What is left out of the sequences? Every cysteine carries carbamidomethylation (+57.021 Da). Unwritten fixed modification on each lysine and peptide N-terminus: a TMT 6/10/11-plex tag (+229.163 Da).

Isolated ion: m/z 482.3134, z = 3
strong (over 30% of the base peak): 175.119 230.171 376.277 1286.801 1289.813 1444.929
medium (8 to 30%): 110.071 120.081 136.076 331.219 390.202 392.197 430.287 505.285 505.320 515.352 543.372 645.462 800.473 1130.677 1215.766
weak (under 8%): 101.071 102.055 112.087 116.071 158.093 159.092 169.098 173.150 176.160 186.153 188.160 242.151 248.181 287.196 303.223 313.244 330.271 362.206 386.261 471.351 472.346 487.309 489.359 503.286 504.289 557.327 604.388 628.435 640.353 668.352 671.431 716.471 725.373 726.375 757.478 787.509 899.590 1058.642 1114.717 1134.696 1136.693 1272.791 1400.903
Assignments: y1 +R = 175.119 | y3 +IK = 645.462 | y7 = 1114.717 | b1 +T = 331.219 | b2 +V = 430.287 | b3 +L = 543.372 | b4 +Q = 671.431 | b5 +E = 800.473 | y1-17 = 158.093 | y2-17 = 515.352 | y3-17 = 628.435 | y4-17 = 757.478 | a1 = 303.223 | parent = 1444.929 | Q immonium = 101.071 | E immonium = 102.055 | R-17 immonium = 112.087 | intact tag = 230.171
Best candidate: TVLQEIKR (99%)
PTMs: only the fixed ones
Matched intensity: 45%
Backbone bonds with an ion: 6 of 7
Protein: PHD finger protein 6 (PHF6, Q8IWS0)
Residues: 267-274
Protein's organism: Homo sapiens
Measured neutral mass: 1443.918 Da
Residues the ladder does not order: I6-K7

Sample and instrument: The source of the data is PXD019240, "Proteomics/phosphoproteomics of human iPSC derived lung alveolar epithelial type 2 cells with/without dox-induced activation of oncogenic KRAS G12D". The biological material was derived from Homo sapiens. Conditions of this sample: strain: iPSC line with NKX2-1 GFP and SFTPC tdTomato reporters; material: iPSC-derived alveolar epithelial type 2 cells; genotype: doxycycline-inducible KRAS G12D in AAVS1; extract: whole proteome; tmt mix: doxycycline vs vehicle. Digestion enzyme: trypsin. MS used: Q Exactive HF-X. Where isotope peaks gave a fragment's charge, it was converted to its singly charged m/z.